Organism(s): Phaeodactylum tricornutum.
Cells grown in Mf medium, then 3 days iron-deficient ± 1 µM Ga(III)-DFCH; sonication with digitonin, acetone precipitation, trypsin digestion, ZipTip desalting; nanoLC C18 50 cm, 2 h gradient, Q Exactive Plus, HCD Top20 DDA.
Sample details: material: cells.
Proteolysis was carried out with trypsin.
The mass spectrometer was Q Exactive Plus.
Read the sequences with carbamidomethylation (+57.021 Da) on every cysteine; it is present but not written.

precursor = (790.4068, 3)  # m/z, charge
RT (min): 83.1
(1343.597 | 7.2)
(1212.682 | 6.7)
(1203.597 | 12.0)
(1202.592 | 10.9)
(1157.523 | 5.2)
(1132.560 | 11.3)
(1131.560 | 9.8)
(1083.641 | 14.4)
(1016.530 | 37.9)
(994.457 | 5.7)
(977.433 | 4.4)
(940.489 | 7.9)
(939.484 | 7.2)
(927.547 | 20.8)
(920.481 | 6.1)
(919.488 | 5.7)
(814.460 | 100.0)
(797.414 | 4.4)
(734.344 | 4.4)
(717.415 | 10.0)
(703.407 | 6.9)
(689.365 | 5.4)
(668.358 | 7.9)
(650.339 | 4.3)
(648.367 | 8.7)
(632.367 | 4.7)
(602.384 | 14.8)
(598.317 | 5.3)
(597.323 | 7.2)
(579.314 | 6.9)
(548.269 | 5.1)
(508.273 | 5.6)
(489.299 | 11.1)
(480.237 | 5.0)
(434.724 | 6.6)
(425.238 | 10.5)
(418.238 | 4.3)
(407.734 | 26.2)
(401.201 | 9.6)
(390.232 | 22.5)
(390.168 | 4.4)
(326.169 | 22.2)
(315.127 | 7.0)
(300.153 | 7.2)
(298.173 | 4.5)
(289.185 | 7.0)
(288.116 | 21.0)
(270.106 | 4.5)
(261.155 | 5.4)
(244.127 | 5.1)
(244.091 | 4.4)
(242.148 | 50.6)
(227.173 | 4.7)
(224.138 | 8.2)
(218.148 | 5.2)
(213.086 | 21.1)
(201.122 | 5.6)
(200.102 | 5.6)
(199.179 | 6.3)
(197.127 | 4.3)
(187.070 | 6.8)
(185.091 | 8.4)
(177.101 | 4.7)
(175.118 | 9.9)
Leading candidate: TGELFGFQNYEGVIPDIVTAAK, confident
Mods: none | Molecular formula: C109H165N25O34 | Bond coverage: 15 of 21 | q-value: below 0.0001 | Protein match: Uncharacterized protein (PTTT1_LOCUS2848, A0A8J9SDP8) | Species: Phaeodactylum tricornutum | Measured neutral mass: 2368.199 Da | Order not fixed by the main ion series: T1-E3, G6-N9, A21-K22
Assignments:
(1343.597 | 7.2) "b12"
(1212.682 | 6.7) "y12"
(1203.597 | 12.0) "?"
(1202.592 | 10.9) "?"
(1157.523 | 5.2) "b10"
(1132.560 | 11.3) "?"
(1131.560 | 9.8) "?"
(1083.641 | 14.4) "y11"
(1016.530 | 37.9) "?"
(994.457 | 5.7) "b9"
(977.433 | 4.4) "b9-NH3"
(940.489 | 7.9) "?"
(939.484 | 7.2) "?"
(927.547 | 20.8) "y9"
(920.481 | 6.1) "?"
(919.488 | 5.7) "?"
(814.460 | 100.0) "y8"
(797.414 | 4.4) "?"
(734.344 | 4.4) "b7-H2O"
(717.415 | 10.0) "y7"
(703.407 | 6.9) "?"
(689.365 | 5.4) "?"
(668.358 | 7.9) "?"
(650.339 | 4.3) "?"
(648.367 | 8.7) "?"
(632.367 | 4.7) "?"
(602.384 | 14.8) "y6"
(598.317 | 5.3) "?"
(597.323 | 7.2) "PDIVTA internal"
(579.314 | 6.9) "?"
(548.269 | 5.1) "b5"
(508.273 | 5.6) "?"
(489.299 | 11.1) "y5"
(480.237 | 5.0) "?"
(434.724 | 6.6) "?"
(425.238 | 10.5) "VIPD internal"
(418.238 | 4.3) "?"
(407.734 | 26.2) "y8(2+)"
(401.201 | 9.6) "b4"
(390.232 | 22.5) "y4"
(390.168 | 4.4) "?"
(326.169 | 22.2) "IPD internal"
(315.127 | 7.0) "?"
(300.153 | 7.2) "GEL internal"
(298.173 | 4.5) "?"
(289.185 | 7.0) "y3"
(288.116 | 21.0) "b3"
(270.106 | 4.5) "b3-H2O"
(261.155 | 5.4) "?"
(244.127 | 5.1) "TAA internal"
(244.091 | 4.4) "?"
(242.148 | 50.6) "?"
(227.173 | 4.7) "?"
(224.138 | 8.2) "?"
(218.148 | 5.2) "y2"
(213.086 | 21.1) "PD internal"
(201.122 | 5.6) "y2-NH3"
(200.102 | 5.6) "?"
(199.179 | 6.3) "?"
(197.127 | 4.3) "?"
(187.070 | 6.8) "GE internal"
(185.091 | 8.4) "PD-CO internal"
(177.101 | 4.7) "?"
(175.118 | 9.9) "?"